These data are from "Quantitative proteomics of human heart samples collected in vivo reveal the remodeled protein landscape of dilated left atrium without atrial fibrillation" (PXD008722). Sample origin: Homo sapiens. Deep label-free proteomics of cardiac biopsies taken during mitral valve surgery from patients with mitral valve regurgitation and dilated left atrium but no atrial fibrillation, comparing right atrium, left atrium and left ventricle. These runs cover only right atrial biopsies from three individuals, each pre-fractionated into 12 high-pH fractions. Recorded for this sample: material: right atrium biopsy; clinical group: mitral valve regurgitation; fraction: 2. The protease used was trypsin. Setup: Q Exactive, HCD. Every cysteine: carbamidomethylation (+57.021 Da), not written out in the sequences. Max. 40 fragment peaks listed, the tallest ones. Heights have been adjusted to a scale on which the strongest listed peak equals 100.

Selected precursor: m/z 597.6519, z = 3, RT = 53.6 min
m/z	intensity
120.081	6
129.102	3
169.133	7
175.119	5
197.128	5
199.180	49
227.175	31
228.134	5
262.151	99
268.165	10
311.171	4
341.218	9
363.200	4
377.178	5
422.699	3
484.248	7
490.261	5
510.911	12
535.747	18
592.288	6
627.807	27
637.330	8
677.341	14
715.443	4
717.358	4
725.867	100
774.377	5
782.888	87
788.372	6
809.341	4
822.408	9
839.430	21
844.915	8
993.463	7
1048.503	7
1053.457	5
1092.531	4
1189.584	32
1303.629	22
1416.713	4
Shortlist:
* ILNPVAIPEGQFIDSR with a sodium ion in place of a proton (+21.982 Da) (unlocalised) (0.90)
Taxon: Homo sapiens; Precursor neutral mass: 1789.934 Da
Fragment assignments:
imm F 120.081
internal PV-CO 169.133
y1 175.119
internal PV 197.128
a2 199.180
b2 227.175
internal LN 228.134
y2 262.151
internal PVA 268.165
internal NPV 311.171
b3 341.218
y3 377.178
y13³⁺ 484.248
y4 490.261
y9²⁺ 535.747
y10²⁺ 592.288
y11²⁺ 627.807
y5 637.330
y12²⁺ 677.341
y13-NH3²⁺ 717.358
y13²⁺ 725.867
y14-NH3²⁺ 774.377
y14²⁺ 782.888
y7 822.408
y15²⁺ 839.430
y9-NH3 1053.457